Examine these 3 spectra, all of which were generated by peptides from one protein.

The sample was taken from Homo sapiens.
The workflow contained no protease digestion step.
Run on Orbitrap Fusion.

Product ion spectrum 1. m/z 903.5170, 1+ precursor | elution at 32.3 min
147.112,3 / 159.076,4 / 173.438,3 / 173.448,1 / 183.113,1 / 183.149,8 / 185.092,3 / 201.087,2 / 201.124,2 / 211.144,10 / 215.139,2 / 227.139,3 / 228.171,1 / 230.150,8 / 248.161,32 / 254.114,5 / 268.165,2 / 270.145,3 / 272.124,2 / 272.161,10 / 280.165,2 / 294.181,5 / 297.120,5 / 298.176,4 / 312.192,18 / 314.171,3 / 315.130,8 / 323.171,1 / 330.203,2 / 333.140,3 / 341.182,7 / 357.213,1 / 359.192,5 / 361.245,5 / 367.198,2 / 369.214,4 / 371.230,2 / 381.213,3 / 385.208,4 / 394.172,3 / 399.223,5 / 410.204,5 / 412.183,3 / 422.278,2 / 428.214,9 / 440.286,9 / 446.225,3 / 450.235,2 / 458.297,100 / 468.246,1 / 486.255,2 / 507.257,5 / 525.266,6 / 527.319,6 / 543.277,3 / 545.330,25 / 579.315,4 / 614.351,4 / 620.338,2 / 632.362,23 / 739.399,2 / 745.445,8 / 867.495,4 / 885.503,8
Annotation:
147.112 → y1 +K
248.161 → y2 +T
361.245 → y3 +L
458.297 → y4 +P
545.330 → y5 +S
632.362 → y6 +S
745.445 → y7 +I
159.076 → b2 +SA
272.161 → b3 +I
359.192 → b4 +S
446.225 → b5 +S
543.277 → b6 +P
230.150 → y2-18
440.286 → y4-18
527.319 → y5-18
614.351 → y6-18
341.182 → b4-18
428.214 → b5-18
525.266 → b6-18
739.399 → b8-18
885.503 → prec-18
183.113 → internal-IS-18
183.149 → internal-PL-28
185.092 → internal-SP
201.124 → internal-IS
211.144 → internal-PL
215.139 → internal-LT
254.114 → internal-SSP-18
272.124 → internal-SSP
280.165 → internal-SPL-18
294.181 → internal-PLT-18
298.176 → internal-SPL
312.192 → internal-PLT
385.208 → internal-ISSP
399.223 → internal-SPLT
Assignment: SAISSPLTK (prob. 0.99)

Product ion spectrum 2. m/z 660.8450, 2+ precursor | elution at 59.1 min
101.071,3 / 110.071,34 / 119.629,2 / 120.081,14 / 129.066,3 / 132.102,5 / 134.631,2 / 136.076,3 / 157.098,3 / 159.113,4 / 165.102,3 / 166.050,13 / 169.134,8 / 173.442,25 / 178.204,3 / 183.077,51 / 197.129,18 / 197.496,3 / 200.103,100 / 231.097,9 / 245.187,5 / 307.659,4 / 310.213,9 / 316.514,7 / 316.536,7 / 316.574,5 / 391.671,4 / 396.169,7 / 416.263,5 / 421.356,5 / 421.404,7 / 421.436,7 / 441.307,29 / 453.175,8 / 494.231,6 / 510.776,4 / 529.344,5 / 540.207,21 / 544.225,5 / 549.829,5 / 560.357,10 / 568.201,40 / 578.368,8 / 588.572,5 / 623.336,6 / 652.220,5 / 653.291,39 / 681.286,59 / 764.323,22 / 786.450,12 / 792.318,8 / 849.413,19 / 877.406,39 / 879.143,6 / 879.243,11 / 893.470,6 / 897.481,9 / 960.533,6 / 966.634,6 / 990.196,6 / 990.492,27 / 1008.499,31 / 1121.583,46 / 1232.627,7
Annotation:
132.102 → y1 +L
245.187 → y2 +L
441.307 → y4 +PV
578.368 → y5 +H
893.470 → y8 +DEA
1008.499 → y9 +D
1121.583 → y10 +I
200.103 → b2 +AQ
990.492 → y9-18
183.077 → b2-17
310.213 → internal-PVL
453.175 → internal-DEAH
101.071 → imm Q
110.071 → imm H
Assignment: AQIDDEAHPVLL (prob. 0.99)

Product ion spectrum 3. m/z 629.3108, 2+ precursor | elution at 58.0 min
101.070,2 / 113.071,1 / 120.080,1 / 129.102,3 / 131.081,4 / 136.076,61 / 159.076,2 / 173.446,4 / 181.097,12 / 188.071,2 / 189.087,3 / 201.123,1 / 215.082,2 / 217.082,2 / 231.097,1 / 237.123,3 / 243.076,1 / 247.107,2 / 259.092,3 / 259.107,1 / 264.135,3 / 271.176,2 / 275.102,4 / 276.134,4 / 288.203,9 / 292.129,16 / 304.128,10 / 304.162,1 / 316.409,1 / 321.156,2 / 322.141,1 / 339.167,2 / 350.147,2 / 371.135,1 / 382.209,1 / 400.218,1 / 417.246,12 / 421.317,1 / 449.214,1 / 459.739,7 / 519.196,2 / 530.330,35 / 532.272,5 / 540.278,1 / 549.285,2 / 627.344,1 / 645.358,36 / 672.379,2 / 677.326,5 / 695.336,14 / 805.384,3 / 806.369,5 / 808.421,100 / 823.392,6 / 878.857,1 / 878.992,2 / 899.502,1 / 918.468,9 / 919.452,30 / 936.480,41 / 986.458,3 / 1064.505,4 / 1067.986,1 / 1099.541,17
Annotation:
288.203 → y2 +RL
417.246 → y3 +E
530.330 → y4 +L
645.358 → y5 +D
808.421 → y6 +Y
936.480 → y7 +Q
1099.541 → y8 +Y
159.076 → b2 +GT
322.141 → b3 +Y
271.176 → y2-17
400.218 → y3-17
627.344 → y5-18
918.468 → y7-18
919.452 → y7-17
459.739 → y7-18(2+)
304.128 → b3-18
131.081 → a2
264.135 → internal-YQ-28
292.129 → internal-YQ
101.070 → imm Q
136.076 → imm Y
Assignment: GTYQYDLERL (prob. 0.99)

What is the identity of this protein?
A-kinase anchor protein 13 (AKAP13, Q12802).